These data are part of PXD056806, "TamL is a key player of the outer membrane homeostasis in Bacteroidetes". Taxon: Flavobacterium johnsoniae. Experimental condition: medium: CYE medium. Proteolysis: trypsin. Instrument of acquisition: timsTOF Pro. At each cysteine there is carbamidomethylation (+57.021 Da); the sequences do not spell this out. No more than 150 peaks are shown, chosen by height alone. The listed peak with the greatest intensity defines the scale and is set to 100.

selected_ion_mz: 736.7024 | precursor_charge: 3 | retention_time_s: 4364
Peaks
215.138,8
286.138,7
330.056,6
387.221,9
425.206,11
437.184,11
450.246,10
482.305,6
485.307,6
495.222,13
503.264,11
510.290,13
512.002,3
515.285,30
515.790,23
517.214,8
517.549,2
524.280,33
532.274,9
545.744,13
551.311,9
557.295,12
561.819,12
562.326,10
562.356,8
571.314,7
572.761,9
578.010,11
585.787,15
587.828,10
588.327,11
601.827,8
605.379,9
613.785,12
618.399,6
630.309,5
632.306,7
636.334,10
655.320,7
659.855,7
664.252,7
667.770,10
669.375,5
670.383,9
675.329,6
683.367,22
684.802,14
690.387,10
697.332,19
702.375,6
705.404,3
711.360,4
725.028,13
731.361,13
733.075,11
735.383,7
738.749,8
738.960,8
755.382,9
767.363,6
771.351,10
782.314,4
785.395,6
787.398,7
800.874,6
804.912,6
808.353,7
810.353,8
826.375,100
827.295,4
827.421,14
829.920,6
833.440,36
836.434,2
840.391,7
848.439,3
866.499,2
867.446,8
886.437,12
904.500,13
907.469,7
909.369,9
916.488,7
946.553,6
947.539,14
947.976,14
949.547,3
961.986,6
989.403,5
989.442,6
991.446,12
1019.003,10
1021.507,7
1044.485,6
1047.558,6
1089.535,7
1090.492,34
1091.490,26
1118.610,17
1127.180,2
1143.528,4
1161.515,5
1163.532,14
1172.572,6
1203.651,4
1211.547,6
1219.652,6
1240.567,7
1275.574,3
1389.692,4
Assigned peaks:
425.21 → y3 +DYK
524.28 → y4 +V
655.32 → y5 +M
826.38 → y7 +GN
989.44 → y8 +Y
495.22 → y8 2+
1090.49 → y9 +T
545.74 → y9 2+
1161.52 → y10 +A
557.30 → b5
670.38 → b6 +L
833.44 → b7 +Y
1047.56 → b9 +LT
1118.61 → b10 +A
1219.65 → b11 +T
808.35 → y7-H2O
1143.53 → y10-H2O
572.76 → y10-NH3 2+
515.29 → b9-H2O 2+
601.83 → b11-NH3 2+
711.36 → b13-H2O 2+
387.22 → int(LTAT)
515.79 → b9-H2O 2+ isotope
1091.49 → y9 isotope
Top hit: VDDKVLYLTATYGNMVDYK
Probability: 0.99
Modifications: none
Formula: C100H154N22O32S
Theoretical neutral mass: 2207.0820 Da
Mass error: +1.5 ppm
Bond coverage: 10 of 18
Observed mass: 2207.085 Da
Order not fixed by the main ion series: V1-V5, L8-T9, G13-N14, D17-K19